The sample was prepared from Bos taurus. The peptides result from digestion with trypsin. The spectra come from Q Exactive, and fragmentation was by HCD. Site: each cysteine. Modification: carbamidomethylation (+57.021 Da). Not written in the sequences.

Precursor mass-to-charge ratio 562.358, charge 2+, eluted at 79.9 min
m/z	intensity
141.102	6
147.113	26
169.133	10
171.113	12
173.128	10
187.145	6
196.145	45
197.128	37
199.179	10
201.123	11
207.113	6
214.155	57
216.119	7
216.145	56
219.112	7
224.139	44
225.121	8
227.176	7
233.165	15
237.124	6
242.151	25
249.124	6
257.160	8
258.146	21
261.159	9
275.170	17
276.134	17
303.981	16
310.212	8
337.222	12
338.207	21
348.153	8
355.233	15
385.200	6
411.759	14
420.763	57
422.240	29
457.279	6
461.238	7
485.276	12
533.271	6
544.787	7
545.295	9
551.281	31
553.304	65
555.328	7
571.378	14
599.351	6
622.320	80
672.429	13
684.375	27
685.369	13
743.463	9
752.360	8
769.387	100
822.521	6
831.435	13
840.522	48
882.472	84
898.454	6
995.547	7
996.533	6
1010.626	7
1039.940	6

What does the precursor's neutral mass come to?
The m/z less the proton mass (1.00728), all multiplied by 2, is 1122.701 Da.

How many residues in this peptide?
Length: 11 residues.

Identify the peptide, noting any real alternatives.
IGLPATPLLTK
Chance of being right: 99%

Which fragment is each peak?
420.763 is y(8)^2, 840.522 is y(8), 147.113 is y(1), 571.378 is y(5), 411.759 is y(8)-H2O^2, 672.429 is y(6), 171.113 is b(2), 743.463 is y(7), 1010.626 is y(10)
Another precursor seems to contribute: QLLFAEFQK (2+), giving 242.151 is b(2), 275.170 is y(2), 355.233 is b(3), 422.240 is y(3), 551.281 is y(4), 622.320 is y(5), 769.387 is y(6), 882.472 is y(7)